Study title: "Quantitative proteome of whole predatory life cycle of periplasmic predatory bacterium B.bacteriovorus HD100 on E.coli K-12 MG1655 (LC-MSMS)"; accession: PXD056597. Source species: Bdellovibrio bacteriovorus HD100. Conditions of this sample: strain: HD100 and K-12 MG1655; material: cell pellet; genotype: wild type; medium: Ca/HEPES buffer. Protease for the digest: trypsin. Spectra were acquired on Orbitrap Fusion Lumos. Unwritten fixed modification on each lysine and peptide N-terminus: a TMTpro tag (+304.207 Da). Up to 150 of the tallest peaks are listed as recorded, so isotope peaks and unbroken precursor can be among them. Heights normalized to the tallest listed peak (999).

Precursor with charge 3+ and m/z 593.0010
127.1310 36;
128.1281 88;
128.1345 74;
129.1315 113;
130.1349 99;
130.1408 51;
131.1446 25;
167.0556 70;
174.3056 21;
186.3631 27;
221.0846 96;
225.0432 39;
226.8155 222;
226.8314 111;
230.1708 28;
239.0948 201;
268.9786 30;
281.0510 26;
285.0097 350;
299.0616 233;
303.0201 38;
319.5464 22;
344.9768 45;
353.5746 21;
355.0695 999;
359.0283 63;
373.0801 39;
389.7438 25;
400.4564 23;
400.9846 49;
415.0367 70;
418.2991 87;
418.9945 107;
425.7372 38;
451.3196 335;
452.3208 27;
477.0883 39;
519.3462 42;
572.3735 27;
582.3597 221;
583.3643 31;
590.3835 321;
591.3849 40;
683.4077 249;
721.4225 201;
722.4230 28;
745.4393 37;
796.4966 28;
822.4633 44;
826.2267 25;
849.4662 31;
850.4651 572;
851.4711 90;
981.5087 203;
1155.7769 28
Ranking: {"ITAMEMLTMK": "very strong"}
Molecular formula: C65[13C]14H139N13[15N]4O21S3 | Theoretical neutral mass: 1775.9845 Da | Mass error: -1.9 ppm | Explained intensity: 49% | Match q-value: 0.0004 | From protein: EcxA zinc-binding domain-containing protein (Bd3137, Q6MIL8) | Residues: 1292-1301 | Measured neutral mass: 1775.981 Da | Order not fixed by the main ion series: none
Identified fragments:
  451.32 y1
  582.36 y2
  683.41 y3
  796.50 y4
  418.30 b1
  519.35 b2
  590.38 b3
  721.42 b4
  850.47 b5
  981.51 b6
  389.74 y4-18^2
  572.37 b3-18
  127.13 tag reporter
  128.13 tag reporter
  128.13 tag reporter
  129.13 tag reporter
  130.13 tag reporter
  130.14 tag reporter
  131.14 tag reporter
  452.32 y1 iso1
  583.36 y2 iso1
  591.38 b3 iso1
  722.42 b4 iso1
  851.47 b5 iso1